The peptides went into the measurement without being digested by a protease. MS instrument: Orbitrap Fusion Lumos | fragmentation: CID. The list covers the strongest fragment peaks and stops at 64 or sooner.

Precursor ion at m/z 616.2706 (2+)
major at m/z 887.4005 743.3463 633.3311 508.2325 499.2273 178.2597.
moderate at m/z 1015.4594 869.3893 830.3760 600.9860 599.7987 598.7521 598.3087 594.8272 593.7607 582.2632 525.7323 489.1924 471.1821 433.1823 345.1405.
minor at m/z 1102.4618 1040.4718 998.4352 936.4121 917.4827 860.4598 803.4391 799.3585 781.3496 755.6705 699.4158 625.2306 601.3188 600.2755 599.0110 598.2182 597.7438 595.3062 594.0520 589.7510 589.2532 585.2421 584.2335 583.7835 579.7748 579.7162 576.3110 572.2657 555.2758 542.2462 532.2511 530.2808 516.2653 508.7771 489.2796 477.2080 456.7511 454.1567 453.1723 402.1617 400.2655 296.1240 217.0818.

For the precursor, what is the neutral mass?
The calculation (m/z − 1.00728) × 2 returns 1230.527 Da.

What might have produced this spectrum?
SEQGSPNVHNY
Conf.: 0.99
Close rivals: none close

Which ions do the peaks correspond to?
y2 (296.1240); y3 (433.1823); y4 (532.2511); y6 (743.3463); y7 (830.3760); y8 (887.4005); y9 (1015.4594); y9^2 (508.2325); b2 (217.0818); b3 (345.1405); b4 (402.1617); b5 (489.1924); b8 (799.3585); b9 (936.4121); b10^2 (525.7323); y8-H2O (869.3893); y9-NH3 (998.4352); y9-H2O^2 (499.2273); b5-H2O (471.1821); b8-H2O (781.3496)

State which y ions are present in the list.
y2, y3, y4, y6, y7, y8 and y9.

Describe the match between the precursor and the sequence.
The mass error is +0.1 ppm, as the calculated m/z is 616.2705.

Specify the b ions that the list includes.
b2, b3, b4, b5, b8, b9 and b10.